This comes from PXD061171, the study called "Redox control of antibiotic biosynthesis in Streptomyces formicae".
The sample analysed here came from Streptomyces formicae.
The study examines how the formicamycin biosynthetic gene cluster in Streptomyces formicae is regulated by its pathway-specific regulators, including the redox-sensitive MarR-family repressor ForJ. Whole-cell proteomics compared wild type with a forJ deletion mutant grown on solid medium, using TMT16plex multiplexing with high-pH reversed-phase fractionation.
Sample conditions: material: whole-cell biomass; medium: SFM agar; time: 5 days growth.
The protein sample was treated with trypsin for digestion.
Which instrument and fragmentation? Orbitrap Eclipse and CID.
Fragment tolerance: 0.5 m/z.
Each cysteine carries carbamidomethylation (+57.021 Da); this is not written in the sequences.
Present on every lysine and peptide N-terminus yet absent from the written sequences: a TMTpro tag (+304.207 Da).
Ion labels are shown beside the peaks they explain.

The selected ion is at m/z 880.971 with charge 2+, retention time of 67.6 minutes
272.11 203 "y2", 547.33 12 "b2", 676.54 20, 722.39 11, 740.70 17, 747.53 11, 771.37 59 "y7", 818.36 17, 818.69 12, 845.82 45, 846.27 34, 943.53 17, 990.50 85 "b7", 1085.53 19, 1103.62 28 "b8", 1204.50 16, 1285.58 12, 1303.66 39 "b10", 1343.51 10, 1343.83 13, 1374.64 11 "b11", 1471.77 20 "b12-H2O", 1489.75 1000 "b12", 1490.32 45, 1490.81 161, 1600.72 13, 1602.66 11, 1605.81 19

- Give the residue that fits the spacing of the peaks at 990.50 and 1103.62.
  The spacing of 113.12 matches leucine or isoleucine (L/I), whose residue mass is 113.08.

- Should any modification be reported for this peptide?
  No modifications to list.

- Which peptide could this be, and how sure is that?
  {"LEEAAGDLTVADPR": 0.99}